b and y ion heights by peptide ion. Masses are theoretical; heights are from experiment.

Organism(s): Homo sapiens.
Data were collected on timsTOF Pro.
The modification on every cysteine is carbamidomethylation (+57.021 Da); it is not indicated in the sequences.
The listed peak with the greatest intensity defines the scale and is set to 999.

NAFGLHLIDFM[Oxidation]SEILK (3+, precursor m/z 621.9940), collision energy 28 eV
589.356 428 y5
640.320 376 b6
736.391 473 y6
746.350 488 b13++
753.404 894 b7
766.413 999 y13++
839.947 421 y14++
875.466 368 y15++
998.486 390 y8
1111.570 368 y9
1128.584 473 b10

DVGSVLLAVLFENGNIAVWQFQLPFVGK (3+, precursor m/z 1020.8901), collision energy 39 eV
215.103 579 b2
359.156 400 b4
450.271 586 y4
458.225 526 b5
547.324 619 y5
571.309 959 b6
625.340 786 y10++
660.408 999 y6
674.874 346 y11++
684.393 613 b7
710.393 493 y12++
755.430 673 b8
788.466 679 y7
854.498 539 b9
935.535 300 y8
967.582 453 b10
1047.544 486 y18++
1063.594 293 y9
1104.086 346 y19++
1114.651 313 b11
1153.620 633 y20++
1243.693 67 b12
1249.673 786 y10
1348.741 67 y11
1528.801 286 b15

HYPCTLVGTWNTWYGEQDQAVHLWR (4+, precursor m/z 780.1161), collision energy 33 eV
301.130 569 b2
464.721 513 b8++
474.282 749 y3
515.245 777 b9++
558.213 409 b4
576.799 527 y9++
608.284 618 b10++
611.341 548 y4
641.320 985 y10++
659.261 624 b5
669.831 652 y11++
715.830 139 b12++
751.363 999 y12++
772.345 680 b6
844.402 340 y13++
871.413 846 b7
894.926 846 y14++
909.505 409 y7
928.435 451 b8
951.948 409 y15++
1024.532 264 y8
1029.482 624 b9
1044.987 687 y16++
1215.562 430 b10
1230.098 340 y20++
1338.655 319 y11

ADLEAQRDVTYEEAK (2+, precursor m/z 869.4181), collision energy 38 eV
347.193 618 y3
476.235 999 y4
639.298 610 y5
740.346 648 y6
998.490 389 b9